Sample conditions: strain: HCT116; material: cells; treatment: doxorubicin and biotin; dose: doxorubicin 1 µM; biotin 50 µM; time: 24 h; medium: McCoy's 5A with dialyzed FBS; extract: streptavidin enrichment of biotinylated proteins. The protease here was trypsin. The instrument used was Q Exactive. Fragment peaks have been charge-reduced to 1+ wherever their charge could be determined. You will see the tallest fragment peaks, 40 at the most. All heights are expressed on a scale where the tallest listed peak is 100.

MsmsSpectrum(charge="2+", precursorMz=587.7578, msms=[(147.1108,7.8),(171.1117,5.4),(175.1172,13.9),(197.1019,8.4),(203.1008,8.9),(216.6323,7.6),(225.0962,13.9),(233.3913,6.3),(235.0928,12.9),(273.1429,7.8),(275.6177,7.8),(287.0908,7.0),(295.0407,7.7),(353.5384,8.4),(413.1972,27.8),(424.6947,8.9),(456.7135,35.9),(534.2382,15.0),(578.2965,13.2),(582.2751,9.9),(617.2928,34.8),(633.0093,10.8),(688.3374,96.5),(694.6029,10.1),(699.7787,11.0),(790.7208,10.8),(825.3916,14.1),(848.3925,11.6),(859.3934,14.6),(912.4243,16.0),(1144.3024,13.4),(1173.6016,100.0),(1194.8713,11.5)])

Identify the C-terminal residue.
That is arginine (R).

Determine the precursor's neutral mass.
1173.501 Da; that is (m/z − 1.00728) times 2.

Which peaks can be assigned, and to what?
175.1172,y1
617.2928,y5
688.3374,y6
825.3916,y7
413.1972,y7++
912.4243,y8
456.7135,y8++
235.0928,a2
197.1019,internal-SH-CO
225.0962,internal-SH

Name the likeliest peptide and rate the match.
MMSHAEGQQR, 99%

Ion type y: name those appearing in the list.
y1, y5, y6, y7 and y8.

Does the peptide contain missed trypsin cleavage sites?
Count: 0.

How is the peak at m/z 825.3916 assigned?
Ion y7 is the peak at m/z 825.3916: the last 7 residues (HAEGQQR), charge 1+.